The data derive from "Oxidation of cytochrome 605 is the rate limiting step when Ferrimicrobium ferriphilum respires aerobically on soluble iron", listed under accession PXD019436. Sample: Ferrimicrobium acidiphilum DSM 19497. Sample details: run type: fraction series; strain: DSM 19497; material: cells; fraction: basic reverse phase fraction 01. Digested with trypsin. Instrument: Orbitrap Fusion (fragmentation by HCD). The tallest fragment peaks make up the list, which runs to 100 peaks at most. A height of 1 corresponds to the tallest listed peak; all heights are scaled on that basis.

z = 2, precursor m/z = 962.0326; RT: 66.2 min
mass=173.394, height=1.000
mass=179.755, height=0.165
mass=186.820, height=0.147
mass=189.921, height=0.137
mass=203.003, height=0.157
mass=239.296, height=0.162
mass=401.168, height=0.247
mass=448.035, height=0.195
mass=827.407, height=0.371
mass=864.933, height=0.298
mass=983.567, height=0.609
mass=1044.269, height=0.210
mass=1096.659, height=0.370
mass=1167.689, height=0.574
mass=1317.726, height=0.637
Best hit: SPSEIELALGFSHPVIVK (0.60); alternatively none of these (0.40)
Assignments: 401.17 b4, 827.41 b8, 983.57 y9, 1096.66 y10, 1167.69 y11